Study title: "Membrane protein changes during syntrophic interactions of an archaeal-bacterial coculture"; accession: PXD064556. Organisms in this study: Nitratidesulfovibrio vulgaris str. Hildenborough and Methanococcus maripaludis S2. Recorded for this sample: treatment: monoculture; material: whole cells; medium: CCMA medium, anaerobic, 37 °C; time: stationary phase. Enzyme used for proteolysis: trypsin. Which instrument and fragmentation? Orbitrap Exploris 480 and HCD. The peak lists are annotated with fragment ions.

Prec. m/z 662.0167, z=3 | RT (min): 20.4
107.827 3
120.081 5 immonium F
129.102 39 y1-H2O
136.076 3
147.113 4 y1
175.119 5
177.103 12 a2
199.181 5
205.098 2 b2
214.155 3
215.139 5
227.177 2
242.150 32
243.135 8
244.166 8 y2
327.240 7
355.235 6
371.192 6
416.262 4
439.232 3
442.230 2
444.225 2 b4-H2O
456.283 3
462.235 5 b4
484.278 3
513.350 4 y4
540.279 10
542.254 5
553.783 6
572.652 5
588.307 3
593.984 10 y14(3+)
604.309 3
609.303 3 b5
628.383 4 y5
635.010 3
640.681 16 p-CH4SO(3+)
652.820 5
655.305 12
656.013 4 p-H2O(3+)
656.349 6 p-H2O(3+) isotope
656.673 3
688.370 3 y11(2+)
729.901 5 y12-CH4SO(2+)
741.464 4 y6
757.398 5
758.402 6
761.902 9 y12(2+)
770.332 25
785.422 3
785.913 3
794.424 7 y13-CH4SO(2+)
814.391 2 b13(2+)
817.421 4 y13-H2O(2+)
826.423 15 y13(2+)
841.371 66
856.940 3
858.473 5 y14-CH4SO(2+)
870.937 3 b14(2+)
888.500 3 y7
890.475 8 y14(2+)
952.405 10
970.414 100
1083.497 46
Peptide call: GFKEFKETEM[+15.9949]IDRLPK (confident)
Elemental formula: C89H142N22O27S
Mass error: +7.4 ppm
Intensity explained: 31%
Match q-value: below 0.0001
Organism: Methanococcus maripaludis
Probable co-eluting peptide: AGIIEADDTTYR (2+, m/z 662.82): 175.119 is y1; 242.150 is b3; 355.235 is b4; 439.232 is y3; 484.278 is b5; 540.279 is y4; 655.305 is y5; 770.332 is y6; 841.371 is y7; 970.414 is y8; 1083.497 is y9